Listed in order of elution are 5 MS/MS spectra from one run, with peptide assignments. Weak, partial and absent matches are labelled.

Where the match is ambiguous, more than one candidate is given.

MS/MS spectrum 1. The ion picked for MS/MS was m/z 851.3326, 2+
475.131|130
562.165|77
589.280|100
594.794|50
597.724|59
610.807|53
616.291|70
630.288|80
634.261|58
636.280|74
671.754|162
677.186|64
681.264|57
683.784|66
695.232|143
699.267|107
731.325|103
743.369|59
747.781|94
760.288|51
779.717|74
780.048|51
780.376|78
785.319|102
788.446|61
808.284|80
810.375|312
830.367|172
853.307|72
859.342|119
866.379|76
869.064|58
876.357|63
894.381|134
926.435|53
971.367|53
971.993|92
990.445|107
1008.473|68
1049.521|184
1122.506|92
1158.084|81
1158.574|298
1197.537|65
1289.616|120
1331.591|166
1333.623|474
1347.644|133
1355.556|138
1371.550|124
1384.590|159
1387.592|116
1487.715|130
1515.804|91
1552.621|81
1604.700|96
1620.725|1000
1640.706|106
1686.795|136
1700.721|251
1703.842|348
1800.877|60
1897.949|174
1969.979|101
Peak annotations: y(5)-H2O (562.165), b(6) (616.291), y(6)-H2O (677.186), b(7) (731.325), y(7) (808.284), b(8)-H2O (876.357), b(8) (894.381), y(8) (971.367), b(9)-NH3 (990.445), b(10) (1122.506)
Match: TLSNAEDYLDDEDSD (good, 90%)
Mass error: -1.8 ppm
From protein: Osteoclast-stimulating factor 1 (OSTF1, Q8MJ49)
Protein's organism: Sus scrofa

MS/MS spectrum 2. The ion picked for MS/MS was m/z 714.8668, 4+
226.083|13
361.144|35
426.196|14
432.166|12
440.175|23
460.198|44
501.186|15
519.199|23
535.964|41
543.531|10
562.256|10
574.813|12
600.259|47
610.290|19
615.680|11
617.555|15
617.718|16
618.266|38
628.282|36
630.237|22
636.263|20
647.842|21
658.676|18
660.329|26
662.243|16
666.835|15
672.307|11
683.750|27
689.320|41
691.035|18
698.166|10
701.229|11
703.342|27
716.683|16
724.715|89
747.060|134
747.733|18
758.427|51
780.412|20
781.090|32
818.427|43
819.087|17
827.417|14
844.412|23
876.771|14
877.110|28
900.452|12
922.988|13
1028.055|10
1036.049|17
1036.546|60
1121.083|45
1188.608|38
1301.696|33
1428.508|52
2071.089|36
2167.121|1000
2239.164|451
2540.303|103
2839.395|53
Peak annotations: b(6)-H2O (501.186), b(6) (519.199), b(7)-H2O (600.259), b(7) (618.266), y(17)+++ (658.676), b(8) (689.320), y(18)+++ (691.035), y(20)+++ (747.060), y(13)++ (758.427), y(22)+++ (818.427), y(16)++ (922.988), y(18)++ (1036.049), y(18) (2071.089), y(20) (2239.164), y(23) (2540.303)
Match: SAASSDVAPPETDISKLPPAARDLYER (good, 90%)
Mass error: +2.8 ppm

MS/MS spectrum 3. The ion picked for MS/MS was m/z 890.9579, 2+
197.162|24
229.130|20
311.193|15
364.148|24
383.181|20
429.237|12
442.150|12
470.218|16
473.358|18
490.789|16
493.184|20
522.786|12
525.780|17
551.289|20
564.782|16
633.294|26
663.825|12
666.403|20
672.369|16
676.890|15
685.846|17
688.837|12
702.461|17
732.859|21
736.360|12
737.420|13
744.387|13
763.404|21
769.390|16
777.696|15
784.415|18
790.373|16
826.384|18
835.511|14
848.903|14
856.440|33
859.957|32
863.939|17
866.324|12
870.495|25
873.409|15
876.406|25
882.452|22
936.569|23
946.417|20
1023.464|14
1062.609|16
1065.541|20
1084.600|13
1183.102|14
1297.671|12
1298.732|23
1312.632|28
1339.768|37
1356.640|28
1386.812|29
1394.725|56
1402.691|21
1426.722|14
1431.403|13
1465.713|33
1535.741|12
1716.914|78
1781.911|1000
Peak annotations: y(2)-NH3 (229.130), b(5) (470.218), b(6)-H2O (551.289), y(13)++ (763.404), y(7) (835.511), precursor-NH3++ (882.452), y(8) (936.569), b(9) (946.417), y(12) (1426.722), b(14) (1535.741)
Match: APSVDVEM[+15.9949]TSYLLLAR (tentative, 45%); else something unlisted (tentative, 55%)

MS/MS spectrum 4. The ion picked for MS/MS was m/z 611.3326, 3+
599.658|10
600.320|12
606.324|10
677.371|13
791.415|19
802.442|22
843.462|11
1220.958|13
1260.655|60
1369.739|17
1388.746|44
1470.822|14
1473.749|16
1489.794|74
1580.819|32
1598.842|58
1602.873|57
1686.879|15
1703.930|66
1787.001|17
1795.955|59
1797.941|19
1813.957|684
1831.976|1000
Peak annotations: b(15)-NH3++ (791.415), y(16)-H2O++ (843.462), y(12) (1260.655), y(13) (1388.746), y(14) (1489.794), b(15)-H2O (1580.819), b(15) (1598.842), y(15) (1602.873), y(16)-NH3 (1686.879), y(16) (1703.930), precursor (1831.976)
Match: QTITKTINREGGAVESK (good, 90%)
Mass error: -2.2 ppm

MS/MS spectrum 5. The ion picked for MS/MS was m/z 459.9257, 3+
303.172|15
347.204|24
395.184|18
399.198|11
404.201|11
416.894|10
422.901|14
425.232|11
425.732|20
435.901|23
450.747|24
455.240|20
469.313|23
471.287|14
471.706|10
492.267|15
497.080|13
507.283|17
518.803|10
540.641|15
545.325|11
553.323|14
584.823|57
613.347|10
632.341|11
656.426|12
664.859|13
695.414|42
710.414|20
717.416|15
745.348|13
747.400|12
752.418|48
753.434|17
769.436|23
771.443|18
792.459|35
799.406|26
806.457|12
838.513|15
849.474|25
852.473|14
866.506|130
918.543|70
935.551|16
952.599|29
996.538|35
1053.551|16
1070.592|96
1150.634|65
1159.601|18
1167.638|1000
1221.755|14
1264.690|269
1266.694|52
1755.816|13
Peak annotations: b(4)-H2O (347.204), PPGF internal (399.198), y(7)-NH3++ (425.232), y(8)++ (507.283), y(6)-NH3 (752.418), y(6) (769.436), y(7)-NH3 (849.474), y(7) (866.506), y(8)-NH3 (996.538), y(9)-NH3 (1053.551), y(9) (1070.592), y(10)-NH3 (1150.634), y(10) (1167.638), y(11) (1264.690)
Match: IPPGFPPRFPPR (good, 95%)
Mass error: -11.9 ppm

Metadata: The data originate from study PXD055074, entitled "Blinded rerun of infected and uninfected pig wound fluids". The sample comes from Sus scrofa domesticus. Blinded re-analysis of 12 day-1 wound fluid samples from minipig partial thickness wounds that were infected with Staphylococcus aureus, Pseudomonas aeruginosa, or left uninfected (4 per group), to test whether the peptide extraction and LC-MS/MS peptidomics workflow is reproducible. Sample order was randomized and the key kept secret. Sample details: material: wound fluid from dressing; time: 24 hours post infection (day 1); extract: endogenous peptides (30 kDa filtrate). Protein cleavage by trypsin. Instrument used: timsTOF HT.